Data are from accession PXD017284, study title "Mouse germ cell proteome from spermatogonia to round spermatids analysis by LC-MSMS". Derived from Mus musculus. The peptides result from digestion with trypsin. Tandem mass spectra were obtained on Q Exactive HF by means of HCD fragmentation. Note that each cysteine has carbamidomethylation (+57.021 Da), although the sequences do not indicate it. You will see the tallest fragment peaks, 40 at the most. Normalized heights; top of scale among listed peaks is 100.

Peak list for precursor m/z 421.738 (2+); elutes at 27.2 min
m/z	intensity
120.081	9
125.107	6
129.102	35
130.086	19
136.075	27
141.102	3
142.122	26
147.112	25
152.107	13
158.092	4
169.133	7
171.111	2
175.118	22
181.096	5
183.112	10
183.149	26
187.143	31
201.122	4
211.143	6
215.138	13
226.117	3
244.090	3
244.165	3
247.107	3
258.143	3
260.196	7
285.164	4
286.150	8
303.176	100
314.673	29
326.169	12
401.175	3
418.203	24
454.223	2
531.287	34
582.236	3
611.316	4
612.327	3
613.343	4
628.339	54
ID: LTPLDQR
Match confidence: firm, 99%
Mods: none
Elemental formula: C36H63N11O12
Monoisotopic mass: 841.4658 Da
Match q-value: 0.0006
From protein: E3 ubiquitin-protein ligase RNF216 (Rnf216, P58283)
Location: 351-357
Species: Mus musculus
Stretches of unproven order: L1-T2
Peak identities:
* 158.092 = y1-NH3
* 175.118 = y1
* 183.149 = internal-PL-CO
* 187.143 = a2
* 211.143 = internal-PL
* 215.138 = b2
* 244.090 = internal-DQ
* 285.164 = y2-H2O
* 286.150 = y2-NH3
* 303.176 = y2
* 314.673 = y5 2+
* 326.169 = internal-PLD
* 401.175 = y3-NH3
* 418.203 = y3
* 531.287 = y4
* 611.316 = y5-NH3
* 628.339 = y5